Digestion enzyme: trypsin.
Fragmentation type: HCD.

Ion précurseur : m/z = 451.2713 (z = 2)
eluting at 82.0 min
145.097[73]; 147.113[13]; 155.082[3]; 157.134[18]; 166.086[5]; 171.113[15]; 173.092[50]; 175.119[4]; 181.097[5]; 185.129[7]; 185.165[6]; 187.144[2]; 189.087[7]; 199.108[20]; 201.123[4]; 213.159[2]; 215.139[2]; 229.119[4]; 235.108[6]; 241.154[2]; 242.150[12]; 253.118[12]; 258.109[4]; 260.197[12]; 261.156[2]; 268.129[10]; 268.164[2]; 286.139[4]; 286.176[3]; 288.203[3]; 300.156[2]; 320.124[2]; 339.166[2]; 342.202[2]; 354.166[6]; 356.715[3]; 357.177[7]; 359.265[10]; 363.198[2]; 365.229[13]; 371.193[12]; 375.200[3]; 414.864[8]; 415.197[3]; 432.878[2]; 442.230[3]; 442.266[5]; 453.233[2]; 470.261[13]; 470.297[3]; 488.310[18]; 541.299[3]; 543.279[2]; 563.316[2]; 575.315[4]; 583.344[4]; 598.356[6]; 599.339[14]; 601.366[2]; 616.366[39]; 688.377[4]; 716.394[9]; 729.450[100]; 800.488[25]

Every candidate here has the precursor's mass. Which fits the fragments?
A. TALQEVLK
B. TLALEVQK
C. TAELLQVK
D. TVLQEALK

Answer: A, TALQEVLK.

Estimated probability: 0.99
Ion assignments: 147.113 y1 +K, 260.197 y2 +L, 359.265 y3 +V, 488.310 y4 +E, 616.366 y5 +Q, 729.450 y6 +L, 365.229 y6 2+, 800.488 y7 +A, 173.092 b2 +TA, 286.176 b3 +L, 543.279 b5 +QE, 470.297 y4-H2O, 598.356 y5-H2O, 599.339 y5-NH3, 356.715 y6-NH3 2+, 155.082 b2-H2O, 268.164 b3-H2O, 145.097 a2, 442.266 parent-H2O 2+, 157.134 AL-CO internal, 185.129 AL internal, 185.165 VL-CO internal, 201.123 EV-CO internal, 213.159 VL internal, 229.119 EV internal, 242.150 LQ internal, 258.109 QE internal, 339.166 QEV-H2O internal, 342.202 EVL internal, 357.177 QEV internal, 371.193 LQE internal, 442.230 ALQE internal, 470.261 LQEV internal